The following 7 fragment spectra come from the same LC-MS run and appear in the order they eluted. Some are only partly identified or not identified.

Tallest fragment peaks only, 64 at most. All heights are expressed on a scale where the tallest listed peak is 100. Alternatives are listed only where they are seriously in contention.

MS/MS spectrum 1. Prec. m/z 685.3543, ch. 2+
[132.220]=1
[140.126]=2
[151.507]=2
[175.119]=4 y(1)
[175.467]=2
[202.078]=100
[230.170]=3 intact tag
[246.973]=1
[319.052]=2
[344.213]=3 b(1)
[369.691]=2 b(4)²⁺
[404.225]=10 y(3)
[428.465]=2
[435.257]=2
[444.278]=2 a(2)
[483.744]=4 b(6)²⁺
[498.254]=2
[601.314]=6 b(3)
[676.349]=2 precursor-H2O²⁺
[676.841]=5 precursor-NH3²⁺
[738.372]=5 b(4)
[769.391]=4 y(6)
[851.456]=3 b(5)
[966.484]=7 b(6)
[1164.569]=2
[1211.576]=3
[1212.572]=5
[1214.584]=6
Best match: (tmt)-NQEHIDQTR 0.85
Elemental formula: C53[13C]4H93N18[15N]O20
Monoisotopic mass: 1368.6949 Da
Error: -0.6 ppm
Residues the ladder does not order: Q2-E3, Q7-T8

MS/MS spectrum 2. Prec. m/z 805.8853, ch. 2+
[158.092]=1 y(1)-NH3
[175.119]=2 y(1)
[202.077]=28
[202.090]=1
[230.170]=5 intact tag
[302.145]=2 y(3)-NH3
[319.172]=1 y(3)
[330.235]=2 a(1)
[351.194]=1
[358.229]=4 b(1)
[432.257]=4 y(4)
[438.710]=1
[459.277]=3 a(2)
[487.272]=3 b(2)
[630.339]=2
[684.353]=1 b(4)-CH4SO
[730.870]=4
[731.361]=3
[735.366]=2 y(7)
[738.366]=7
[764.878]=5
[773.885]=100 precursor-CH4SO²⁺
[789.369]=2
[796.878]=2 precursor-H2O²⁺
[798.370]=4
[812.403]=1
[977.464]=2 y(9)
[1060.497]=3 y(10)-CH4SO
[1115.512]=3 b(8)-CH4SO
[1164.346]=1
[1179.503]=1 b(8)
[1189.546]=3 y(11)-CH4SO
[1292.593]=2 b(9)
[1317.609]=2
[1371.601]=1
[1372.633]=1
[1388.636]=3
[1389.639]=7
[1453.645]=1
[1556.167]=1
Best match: (tmt)-QEM(ox)NQSSEISGR 0.90
Elemental formula: C60[13C]4H108N19[15N]O26S
Monoisotopic mass: 1609.7569 Da
Error: -0.5 ppm
Residues the ladder does not order: N4-Q5, S6-E8, S10-G11

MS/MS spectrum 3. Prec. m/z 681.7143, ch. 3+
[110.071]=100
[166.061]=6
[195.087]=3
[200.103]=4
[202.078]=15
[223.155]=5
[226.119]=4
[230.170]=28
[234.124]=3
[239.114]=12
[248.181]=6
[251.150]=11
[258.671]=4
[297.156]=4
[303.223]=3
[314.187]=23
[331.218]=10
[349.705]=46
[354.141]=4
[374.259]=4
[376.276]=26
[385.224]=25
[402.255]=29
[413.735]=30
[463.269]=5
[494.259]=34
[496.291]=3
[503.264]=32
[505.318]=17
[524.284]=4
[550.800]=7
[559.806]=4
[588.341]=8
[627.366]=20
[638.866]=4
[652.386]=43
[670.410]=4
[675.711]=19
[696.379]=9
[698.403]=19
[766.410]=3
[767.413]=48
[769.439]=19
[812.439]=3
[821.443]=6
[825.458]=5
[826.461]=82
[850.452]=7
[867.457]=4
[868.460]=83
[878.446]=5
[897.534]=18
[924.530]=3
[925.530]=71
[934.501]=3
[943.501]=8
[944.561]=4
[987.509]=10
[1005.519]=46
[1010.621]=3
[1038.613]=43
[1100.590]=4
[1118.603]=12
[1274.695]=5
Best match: unassigned

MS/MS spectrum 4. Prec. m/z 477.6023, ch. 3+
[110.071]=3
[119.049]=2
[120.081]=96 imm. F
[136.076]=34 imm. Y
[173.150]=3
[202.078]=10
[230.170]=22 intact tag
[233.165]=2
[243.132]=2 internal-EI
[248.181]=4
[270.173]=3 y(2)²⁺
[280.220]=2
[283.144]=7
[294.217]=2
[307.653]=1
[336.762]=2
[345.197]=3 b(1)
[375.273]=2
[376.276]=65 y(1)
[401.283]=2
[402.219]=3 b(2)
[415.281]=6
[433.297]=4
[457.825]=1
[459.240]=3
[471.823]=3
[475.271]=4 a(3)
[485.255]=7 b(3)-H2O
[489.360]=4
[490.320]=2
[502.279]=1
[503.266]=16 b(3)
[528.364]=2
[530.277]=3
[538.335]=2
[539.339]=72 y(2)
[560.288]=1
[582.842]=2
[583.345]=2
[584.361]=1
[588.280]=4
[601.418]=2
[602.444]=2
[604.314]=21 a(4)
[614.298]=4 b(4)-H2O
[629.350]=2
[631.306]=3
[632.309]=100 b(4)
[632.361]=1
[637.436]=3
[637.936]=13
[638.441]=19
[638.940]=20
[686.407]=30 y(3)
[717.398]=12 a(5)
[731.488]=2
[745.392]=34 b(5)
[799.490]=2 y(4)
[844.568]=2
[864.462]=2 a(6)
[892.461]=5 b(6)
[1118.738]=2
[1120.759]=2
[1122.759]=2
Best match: (tmt)-DGTEIFYK(tmt) 0.98
Elemental formula: C61[13C]8H105N11[15N]2O19
Monoisotopic mass: 1429.7859 Da
Error: -0.6 ppm
Residues the ladder does not order: none

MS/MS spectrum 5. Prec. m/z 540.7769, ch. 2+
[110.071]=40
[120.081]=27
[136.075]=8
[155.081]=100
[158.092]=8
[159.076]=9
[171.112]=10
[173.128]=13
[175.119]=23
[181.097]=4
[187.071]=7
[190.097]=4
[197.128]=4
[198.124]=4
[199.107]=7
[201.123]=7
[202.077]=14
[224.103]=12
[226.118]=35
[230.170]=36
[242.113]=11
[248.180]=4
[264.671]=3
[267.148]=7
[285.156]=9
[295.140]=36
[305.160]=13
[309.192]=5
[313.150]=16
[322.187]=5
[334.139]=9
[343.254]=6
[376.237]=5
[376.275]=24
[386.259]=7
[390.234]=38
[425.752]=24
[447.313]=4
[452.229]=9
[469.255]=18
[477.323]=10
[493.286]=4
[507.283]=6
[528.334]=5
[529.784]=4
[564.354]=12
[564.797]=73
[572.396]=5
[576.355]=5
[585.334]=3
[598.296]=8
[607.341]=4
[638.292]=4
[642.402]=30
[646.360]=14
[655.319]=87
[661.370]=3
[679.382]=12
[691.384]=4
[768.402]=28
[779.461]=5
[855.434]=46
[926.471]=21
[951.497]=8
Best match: no confident match

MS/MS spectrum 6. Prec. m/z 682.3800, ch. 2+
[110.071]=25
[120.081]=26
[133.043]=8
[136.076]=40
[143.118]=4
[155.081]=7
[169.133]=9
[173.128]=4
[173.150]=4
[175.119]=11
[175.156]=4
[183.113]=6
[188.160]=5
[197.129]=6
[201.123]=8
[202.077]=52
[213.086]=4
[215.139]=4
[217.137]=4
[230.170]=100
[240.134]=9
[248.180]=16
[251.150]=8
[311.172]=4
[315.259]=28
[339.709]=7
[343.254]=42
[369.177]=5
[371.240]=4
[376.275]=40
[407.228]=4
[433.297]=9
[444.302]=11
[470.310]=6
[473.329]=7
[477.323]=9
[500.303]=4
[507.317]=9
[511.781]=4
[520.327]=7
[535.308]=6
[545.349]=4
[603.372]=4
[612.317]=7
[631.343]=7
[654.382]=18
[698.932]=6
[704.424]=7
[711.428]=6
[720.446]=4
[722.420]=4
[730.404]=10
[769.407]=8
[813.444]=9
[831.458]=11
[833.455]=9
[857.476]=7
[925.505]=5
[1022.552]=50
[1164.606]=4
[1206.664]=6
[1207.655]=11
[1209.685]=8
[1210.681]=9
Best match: unassigned

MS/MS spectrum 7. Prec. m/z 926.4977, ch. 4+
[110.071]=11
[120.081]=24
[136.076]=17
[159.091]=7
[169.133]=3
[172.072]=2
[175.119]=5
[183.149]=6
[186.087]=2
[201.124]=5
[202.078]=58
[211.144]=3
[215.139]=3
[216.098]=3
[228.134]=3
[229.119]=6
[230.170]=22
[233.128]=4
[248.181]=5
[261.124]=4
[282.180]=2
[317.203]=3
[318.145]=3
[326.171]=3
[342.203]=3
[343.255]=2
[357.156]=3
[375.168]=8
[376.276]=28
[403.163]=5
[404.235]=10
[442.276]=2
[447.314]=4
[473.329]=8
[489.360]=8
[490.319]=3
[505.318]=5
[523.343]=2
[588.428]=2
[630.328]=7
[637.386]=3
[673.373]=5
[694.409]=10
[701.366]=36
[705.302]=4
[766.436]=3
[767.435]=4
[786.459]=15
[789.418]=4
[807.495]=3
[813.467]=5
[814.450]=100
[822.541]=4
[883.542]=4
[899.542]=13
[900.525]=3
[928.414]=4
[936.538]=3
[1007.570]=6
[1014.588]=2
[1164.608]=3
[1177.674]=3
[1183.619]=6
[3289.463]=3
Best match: unidentified

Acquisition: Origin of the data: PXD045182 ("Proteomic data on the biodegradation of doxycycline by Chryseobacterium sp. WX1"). Species of origin: Chryseobacterium sp. P567. Conditions of this sample: strain: WX1; material: cells; time: 24 h; medium: doxycycline degradation medium. The digestion used trypsin. Spectra were acquired by HCD fragmentation; the instrument was Orbitrap Exploris 480.